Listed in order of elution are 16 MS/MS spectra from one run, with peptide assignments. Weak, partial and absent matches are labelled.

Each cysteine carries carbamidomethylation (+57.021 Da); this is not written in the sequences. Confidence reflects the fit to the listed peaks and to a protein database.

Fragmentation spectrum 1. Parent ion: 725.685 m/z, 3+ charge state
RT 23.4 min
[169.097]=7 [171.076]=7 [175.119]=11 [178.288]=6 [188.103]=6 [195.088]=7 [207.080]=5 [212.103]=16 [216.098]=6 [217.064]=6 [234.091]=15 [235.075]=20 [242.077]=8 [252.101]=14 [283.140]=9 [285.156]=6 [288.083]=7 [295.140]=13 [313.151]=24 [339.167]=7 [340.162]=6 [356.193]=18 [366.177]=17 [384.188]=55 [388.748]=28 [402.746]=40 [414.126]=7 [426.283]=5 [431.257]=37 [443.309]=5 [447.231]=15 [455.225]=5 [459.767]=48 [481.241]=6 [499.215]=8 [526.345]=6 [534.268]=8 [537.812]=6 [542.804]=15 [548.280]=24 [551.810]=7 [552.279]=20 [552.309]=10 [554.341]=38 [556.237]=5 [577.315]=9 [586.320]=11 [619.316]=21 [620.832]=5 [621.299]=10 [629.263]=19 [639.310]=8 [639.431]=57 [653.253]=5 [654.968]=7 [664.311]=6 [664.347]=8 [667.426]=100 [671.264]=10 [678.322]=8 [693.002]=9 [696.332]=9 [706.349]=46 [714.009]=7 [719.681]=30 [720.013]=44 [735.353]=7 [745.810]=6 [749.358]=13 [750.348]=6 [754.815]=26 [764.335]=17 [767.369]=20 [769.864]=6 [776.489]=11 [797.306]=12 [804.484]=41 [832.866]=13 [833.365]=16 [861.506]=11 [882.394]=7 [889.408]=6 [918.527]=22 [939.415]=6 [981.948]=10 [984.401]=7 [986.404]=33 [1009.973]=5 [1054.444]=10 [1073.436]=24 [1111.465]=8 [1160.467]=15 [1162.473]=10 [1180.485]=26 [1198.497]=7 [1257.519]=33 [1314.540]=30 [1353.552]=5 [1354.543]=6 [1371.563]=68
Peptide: no confident match

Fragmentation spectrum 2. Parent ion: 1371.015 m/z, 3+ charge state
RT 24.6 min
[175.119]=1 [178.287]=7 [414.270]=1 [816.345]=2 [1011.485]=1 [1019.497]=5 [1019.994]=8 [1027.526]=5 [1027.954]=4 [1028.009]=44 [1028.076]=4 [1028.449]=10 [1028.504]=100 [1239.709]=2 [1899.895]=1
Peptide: unidentified

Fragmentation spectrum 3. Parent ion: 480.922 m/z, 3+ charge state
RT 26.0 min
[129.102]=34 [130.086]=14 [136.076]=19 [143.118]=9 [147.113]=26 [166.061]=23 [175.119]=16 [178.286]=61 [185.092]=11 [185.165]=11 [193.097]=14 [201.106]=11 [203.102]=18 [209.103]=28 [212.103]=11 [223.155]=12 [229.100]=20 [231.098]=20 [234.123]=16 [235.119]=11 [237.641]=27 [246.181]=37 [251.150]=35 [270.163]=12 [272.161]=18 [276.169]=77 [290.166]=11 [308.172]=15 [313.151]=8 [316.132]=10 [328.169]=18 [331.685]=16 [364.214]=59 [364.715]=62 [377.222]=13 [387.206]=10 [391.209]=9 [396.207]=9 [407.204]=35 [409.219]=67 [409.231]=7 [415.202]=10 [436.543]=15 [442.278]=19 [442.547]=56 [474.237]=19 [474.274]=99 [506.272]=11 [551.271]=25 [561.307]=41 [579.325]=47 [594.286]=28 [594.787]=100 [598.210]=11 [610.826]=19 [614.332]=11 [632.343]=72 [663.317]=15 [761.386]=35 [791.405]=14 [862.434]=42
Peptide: TK[Acetyl]HAVTEASPMVK
Est. probability: 98%
Other contenders: none
Elemental formula: C62H105N17O20S
Matched intensity: 43%
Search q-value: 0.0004
Annotated peaks:
| m/z | ion |
|---|---|
| 129.102 | y1-H2O+ |
| 130.086 | y1-NH3+ |
| 143.118 | Imm-K(ac) |
| 147.113 | y1+ |
| 237.641 | y4++ |
| 246.181 | y2+ |
| 272.161 | b2+ |
| 290.166 | b5++ |
| 308.172 | int. HAV |
| 316.132 | int. SPM |
| 328.169 | int. PMV |
| 331.685 | b6-H2O++ |
| 377.222 | y3+ |
| 391.209 | b3-H2O+ |
| 396.207 | b7-H2O++ |
| 409.219 | b3+ |
| 415.202 | int. SPMV |
| 474.274 | y4+ |
| 561.307 | y5+ |
| 579.325 | b5+ |
| 614.332 | y6-H2O+ |
| 632.343 | y6+ |
| 761.386 | y7+ |
| 791.405 | b7-H2O+ |
| 862.434 | y8+ |

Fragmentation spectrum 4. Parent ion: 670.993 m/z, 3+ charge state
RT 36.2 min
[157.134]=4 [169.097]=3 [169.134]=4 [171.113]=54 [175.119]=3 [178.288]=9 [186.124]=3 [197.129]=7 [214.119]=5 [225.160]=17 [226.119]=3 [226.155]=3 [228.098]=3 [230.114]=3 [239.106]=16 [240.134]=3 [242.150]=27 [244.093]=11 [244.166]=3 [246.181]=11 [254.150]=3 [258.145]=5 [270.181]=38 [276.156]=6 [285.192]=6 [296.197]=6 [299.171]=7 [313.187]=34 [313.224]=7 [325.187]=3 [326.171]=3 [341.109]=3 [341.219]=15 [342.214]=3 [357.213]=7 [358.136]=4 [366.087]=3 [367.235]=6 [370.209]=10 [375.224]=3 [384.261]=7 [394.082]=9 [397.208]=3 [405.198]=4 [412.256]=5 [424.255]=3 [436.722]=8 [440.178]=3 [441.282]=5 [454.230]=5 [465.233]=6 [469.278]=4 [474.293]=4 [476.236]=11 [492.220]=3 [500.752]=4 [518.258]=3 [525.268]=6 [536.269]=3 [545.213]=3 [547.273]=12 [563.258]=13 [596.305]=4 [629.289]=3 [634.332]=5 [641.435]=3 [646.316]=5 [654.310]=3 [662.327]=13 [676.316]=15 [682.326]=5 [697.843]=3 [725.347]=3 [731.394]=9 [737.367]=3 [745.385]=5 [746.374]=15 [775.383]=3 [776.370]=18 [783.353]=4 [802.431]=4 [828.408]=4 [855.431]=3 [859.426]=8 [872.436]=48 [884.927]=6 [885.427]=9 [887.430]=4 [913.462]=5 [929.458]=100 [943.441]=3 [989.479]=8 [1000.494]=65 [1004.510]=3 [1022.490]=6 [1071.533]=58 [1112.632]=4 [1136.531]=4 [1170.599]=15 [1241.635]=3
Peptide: no reliable match

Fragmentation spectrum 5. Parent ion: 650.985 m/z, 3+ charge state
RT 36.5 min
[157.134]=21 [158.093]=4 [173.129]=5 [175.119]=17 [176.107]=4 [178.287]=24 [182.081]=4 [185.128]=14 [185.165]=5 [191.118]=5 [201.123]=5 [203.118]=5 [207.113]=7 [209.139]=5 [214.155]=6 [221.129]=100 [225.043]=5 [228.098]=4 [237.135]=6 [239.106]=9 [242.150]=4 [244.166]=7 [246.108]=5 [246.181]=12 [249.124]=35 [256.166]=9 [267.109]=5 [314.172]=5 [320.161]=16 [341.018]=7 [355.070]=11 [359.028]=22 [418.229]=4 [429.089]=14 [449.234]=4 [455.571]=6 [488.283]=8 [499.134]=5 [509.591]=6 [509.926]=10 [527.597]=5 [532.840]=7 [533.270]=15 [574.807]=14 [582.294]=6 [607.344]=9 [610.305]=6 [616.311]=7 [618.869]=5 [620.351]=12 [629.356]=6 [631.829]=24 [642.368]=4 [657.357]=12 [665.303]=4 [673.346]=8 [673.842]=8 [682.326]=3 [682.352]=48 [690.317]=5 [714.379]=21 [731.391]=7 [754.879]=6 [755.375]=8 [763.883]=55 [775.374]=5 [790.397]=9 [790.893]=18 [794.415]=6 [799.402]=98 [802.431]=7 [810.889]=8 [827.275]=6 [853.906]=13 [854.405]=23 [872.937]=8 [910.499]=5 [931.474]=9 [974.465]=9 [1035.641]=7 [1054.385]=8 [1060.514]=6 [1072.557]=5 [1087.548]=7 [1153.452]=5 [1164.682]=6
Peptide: no peptide assigned

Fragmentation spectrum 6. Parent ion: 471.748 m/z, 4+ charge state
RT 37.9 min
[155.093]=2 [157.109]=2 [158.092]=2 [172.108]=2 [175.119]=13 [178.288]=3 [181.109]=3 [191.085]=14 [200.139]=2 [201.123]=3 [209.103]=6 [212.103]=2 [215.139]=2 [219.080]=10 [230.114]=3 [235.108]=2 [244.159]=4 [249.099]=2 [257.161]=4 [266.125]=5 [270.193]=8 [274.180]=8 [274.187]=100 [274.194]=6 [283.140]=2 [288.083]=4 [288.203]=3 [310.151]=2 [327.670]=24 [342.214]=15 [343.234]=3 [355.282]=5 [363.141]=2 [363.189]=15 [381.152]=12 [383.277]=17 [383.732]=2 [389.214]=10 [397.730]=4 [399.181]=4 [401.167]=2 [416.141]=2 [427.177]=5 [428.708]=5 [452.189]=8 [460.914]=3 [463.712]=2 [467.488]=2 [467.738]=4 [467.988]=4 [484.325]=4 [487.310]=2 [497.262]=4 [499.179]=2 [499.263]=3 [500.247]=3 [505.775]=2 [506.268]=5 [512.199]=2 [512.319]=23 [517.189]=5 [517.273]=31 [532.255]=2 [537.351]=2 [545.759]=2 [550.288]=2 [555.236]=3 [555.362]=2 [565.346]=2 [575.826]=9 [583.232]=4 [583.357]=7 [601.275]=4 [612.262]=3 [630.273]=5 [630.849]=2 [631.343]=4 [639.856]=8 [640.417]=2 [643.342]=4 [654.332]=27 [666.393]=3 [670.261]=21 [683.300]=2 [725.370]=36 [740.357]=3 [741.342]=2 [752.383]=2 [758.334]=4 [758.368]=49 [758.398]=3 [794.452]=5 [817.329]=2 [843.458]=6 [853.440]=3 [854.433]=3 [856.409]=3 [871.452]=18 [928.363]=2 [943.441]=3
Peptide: no peptide assigned

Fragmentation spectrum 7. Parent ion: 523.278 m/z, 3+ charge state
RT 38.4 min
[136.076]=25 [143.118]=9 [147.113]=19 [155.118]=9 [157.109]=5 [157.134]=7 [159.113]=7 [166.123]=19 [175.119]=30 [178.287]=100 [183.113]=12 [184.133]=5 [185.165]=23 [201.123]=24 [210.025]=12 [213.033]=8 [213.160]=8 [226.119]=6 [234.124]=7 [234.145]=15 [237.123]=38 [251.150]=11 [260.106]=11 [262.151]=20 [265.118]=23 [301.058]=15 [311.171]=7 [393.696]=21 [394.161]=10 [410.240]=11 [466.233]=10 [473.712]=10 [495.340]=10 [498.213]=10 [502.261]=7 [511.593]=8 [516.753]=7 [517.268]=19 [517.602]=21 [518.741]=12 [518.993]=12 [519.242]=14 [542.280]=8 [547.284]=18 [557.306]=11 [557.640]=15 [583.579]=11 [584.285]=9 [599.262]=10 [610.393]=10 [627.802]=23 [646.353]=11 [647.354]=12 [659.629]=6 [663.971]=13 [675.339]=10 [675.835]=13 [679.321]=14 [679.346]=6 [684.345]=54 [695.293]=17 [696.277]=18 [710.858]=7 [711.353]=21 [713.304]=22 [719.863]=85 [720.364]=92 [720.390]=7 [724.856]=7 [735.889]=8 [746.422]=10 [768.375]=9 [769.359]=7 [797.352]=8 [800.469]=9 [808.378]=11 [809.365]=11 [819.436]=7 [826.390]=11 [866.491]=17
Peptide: unknown

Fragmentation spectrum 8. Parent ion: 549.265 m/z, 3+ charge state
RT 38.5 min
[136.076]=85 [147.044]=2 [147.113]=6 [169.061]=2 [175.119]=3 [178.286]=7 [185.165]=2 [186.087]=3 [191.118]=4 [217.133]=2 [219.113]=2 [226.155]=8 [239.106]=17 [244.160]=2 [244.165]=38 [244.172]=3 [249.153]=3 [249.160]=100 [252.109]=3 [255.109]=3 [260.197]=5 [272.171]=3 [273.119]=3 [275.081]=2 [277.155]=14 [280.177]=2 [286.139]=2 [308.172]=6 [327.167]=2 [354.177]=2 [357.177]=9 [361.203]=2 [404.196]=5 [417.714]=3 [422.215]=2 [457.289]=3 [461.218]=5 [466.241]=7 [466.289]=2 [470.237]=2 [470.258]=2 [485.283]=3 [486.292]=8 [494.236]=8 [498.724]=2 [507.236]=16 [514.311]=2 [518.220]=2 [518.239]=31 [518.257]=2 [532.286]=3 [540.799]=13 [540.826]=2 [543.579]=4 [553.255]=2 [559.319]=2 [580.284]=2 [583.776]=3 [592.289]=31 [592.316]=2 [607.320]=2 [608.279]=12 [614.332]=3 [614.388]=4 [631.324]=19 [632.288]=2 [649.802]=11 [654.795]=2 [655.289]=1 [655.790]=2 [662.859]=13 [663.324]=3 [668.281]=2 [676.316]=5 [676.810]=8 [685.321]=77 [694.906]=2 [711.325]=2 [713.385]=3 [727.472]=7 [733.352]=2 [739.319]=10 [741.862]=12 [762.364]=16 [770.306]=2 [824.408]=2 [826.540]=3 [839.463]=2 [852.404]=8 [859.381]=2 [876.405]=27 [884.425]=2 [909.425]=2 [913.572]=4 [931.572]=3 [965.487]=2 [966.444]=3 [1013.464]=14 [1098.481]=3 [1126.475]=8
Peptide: YIADK[Acetyl]HNMLGGCPK
Est. probability: 99%
Other contenders: none
Elemental formula: C71H112N20O21S2
Matched intensity: 70%
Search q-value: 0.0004
Annotated peaks:
| m/z | ion |
|---|---|
| 136.076 | Imm-Y |
| 147.113 | y1+ |
| 226.155 | y2-H2O+ |
| 244.165 | y2+ |
| 249.160 | a2+ |
| 252.109 | int. HN |
| 275.081 | int. GGC |
| 277.155 | b2+ |
| 280.177 | int. K[Acetyl]H-CO |
| 286.139 | int. DK[Acetyl] |
| 308.172 | int. K[Acetyl]H |
| 357.177 | int. ADK[Acetyl] |
| 404.196 | y3+ |
| 422.215 | int. K[Acetyl]HN |
| 461.218 | y4+ |
| 470.258 | int. IADK[Acetyl] |
| 494.236 | int. ADK[Acetyl]H |
| 498.724 | y9-NH3++ |
| 507.236 | y9++ |
| 518.239 | y5+ |
| 553.255 | int. K[Acetyl]HNM |
| 583.776 | y10-NH3++ |
| 592.289 | y10++ |
| 631.324 | y6+ |
| 649.802 | y11++ |
| 676.316 | y12-H2O++ |
| 676.810 | y12-NH3++ |
| 685.321 | y12++ |
| 733.352 | y13-NH3++ |
| 741.862 | y13++ |
| 762.364 | y7+ |
| 859.381 | y8-NH3+ |
| 876.405 | y8+ |
| 884.425 | b7+ |
| 1013.464 | y9+ |

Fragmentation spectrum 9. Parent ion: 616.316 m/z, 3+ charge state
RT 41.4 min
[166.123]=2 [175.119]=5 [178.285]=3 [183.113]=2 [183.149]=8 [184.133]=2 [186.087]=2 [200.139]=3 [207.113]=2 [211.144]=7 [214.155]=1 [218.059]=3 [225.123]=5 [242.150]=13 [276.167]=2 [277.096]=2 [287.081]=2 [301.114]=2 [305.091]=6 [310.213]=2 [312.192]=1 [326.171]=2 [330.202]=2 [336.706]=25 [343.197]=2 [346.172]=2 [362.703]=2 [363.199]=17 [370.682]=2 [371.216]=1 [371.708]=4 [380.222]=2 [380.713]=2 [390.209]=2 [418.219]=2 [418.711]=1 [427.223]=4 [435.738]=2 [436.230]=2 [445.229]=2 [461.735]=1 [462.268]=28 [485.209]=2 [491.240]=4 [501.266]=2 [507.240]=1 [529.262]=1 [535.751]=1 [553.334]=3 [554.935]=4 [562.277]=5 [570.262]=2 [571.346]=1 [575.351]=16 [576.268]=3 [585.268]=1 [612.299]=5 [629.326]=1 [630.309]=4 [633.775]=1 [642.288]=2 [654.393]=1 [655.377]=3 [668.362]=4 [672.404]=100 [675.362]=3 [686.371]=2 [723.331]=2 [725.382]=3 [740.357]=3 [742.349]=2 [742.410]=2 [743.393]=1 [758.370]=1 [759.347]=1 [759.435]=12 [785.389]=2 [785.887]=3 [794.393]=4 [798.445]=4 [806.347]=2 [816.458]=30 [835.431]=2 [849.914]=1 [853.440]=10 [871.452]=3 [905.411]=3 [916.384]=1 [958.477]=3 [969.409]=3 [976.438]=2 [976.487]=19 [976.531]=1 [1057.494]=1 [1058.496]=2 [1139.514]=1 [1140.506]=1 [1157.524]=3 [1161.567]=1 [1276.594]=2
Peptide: unknown

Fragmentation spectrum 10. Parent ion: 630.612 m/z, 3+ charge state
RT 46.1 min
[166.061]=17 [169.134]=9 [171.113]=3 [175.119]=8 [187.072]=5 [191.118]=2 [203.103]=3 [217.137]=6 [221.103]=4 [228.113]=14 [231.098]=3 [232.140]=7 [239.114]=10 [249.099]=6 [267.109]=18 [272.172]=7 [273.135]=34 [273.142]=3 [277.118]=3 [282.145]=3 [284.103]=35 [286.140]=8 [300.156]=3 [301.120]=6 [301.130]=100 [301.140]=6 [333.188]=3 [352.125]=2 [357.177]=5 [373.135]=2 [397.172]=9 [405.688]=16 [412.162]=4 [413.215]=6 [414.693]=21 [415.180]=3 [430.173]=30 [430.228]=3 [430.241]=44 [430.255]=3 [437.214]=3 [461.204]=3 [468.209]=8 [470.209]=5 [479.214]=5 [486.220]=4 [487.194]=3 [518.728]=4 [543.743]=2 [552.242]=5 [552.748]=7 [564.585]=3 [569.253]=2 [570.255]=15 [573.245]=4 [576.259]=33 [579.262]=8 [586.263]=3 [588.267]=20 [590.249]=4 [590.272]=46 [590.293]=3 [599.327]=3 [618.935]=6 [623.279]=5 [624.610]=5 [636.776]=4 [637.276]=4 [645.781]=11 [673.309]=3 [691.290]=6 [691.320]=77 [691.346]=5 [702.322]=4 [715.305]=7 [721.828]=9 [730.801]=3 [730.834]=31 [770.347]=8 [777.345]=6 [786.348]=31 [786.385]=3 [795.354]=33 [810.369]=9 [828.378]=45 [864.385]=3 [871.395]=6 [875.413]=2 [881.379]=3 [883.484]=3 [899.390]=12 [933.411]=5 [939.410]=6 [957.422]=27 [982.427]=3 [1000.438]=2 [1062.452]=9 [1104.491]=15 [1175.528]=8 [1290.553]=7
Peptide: no reliable match

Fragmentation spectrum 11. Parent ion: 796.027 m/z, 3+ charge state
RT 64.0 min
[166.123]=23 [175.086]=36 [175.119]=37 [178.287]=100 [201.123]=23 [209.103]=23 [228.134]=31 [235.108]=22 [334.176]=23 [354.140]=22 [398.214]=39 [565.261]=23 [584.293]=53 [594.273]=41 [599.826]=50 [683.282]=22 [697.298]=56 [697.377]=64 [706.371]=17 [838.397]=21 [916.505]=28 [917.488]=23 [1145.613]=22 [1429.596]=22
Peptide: no peptide assigned

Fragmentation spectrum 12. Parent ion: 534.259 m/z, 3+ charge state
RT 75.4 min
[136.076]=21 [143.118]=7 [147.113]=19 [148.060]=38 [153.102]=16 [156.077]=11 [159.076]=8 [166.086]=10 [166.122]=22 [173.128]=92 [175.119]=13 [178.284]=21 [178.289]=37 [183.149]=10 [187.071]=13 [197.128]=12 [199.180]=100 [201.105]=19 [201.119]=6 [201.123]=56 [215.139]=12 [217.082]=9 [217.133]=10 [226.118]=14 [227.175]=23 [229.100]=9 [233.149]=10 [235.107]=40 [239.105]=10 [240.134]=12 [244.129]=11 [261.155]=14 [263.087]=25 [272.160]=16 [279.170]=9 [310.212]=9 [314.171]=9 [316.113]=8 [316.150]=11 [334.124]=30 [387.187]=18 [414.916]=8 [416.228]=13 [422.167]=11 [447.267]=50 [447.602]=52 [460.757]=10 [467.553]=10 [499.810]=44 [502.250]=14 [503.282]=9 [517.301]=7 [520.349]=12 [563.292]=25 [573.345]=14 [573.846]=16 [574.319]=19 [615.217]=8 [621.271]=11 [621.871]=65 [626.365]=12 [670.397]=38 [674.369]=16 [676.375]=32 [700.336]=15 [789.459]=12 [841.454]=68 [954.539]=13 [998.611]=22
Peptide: no confident match

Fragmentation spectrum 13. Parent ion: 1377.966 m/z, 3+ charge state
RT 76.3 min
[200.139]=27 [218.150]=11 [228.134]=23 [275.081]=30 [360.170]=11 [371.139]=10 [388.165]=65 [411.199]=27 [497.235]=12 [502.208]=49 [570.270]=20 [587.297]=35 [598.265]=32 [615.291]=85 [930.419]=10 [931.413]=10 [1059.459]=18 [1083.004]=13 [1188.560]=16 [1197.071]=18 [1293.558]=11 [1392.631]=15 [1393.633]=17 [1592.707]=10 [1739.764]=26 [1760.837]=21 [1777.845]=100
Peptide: unassigned

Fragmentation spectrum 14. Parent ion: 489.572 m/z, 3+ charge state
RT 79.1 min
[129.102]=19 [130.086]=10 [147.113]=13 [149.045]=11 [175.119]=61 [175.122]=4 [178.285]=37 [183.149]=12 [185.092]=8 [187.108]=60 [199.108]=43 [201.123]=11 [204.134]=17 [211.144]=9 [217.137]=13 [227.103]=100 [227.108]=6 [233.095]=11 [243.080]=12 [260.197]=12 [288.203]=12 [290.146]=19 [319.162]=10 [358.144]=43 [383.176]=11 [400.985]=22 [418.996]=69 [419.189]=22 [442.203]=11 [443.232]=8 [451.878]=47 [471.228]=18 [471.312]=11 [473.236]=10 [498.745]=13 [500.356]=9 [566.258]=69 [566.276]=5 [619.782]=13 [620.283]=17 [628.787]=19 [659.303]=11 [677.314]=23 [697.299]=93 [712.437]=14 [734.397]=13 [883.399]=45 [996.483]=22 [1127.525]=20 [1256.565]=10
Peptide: LPEMLK[Acetyl]M[Oxidation]FEDR
Est. probability: 99%
Other contenders: none
Elemental formula: C64H103N15O20S2
Matched intensity: 42%
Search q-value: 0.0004
Annotated peaks:
| m/z | ion |
|---|---|
| 175.119 | y1+ |
| 183.149 | a2+ |
| 211.144 | b2+ |
| 290.146 | y2+ |
| 358.144 | int. PEM |
| 419.189 | y3+ |
| 442.203 | y6++ |
| 443.232 | a4+ |
| 451.878 | y10+++ |
| 471.228 | b4+ |
| 498.745 | y7++ |
| 566.258 | y4+ |
| 619.782 | y9-H2O++ |
| 620.283 | y9-H2O++ isotope |
| 628.787 | y9++ |
| 677.314 | y10++ |
| 883.399 | y6+ |
| 996.483 | y7+ |
| 1127.525 | y8+ |
| 1256.565 | y9+ |

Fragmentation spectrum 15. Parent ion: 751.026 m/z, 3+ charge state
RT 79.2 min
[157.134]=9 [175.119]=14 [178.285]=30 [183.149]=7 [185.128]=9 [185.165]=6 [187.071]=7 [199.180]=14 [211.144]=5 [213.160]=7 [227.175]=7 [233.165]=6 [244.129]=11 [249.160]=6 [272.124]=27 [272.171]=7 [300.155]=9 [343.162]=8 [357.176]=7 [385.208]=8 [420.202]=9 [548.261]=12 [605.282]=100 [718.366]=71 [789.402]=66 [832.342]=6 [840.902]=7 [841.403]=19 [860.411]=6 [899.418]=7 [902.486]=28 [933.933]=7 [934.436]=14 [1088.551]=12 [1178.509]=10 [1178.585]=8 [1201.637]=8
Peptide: none found

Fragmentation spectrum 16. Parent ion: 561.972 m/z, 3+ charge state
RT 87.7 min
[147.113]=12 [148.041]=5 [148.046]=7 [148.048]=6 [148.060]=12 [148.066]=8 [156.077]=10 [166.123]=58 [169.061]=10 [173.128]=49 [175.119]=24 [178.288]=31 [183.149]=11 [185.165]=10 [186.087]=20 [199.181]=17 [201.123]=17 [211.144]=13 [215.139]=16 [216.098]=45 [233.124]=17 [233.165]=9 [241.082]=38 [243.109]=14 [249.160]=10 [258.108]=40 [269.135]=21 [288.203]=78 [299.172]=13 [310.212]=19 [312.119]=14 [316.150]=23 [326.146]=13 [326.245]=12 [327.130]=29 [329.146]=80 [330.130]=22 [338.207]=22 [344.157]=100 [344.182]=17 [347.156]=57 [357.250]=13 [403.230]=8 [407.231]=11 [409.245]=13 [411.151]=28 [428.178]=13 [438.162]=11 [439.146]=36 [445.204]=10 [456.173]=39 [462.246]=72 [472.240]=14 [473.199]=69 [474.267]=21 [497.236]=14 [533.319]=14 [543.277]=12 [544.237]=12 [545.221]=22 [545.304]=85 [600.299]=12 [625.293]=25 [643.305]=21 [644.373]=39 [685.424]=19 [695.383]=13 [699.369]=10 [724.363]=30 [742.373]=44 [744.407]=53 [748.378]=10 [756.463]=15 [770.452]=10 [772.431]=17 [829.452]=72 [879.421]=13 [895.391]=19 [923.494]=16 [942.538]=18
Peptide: unassigned

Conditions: Species of origin: Escherichia coli. The study develops and validates false-discovery-rate estimation for protein-protein interactions identified by crosslinking mass spectrometry in E. coli. In this dataset, complexes affinity-purified from E. coli K12 strains with endogenously SPA-tagged RpoB, NusG or YacL were crosslinked with the photoactivatable crosslinker sulfo-SDA. Crosslinked peptides were separated by size exclusion and acquired per fraction in duplicate injections to map the binding site of YacL on RNA polymerase. Conditions of this sample: run type: fraction series; strain: K12; material: affinity pull-down eluate from cell lysate; genotype: SPA-tagged nusG; treatment: anti-FLAG pull-down, bait NusG; extract: sulfo-SDA crosslinked tryptic peptides, peptide size exclusion fraction; fraction: SEC fraction 10. For digestion, trypsin was used. The mass spectrometer was Orbitrap Fusion Lumos.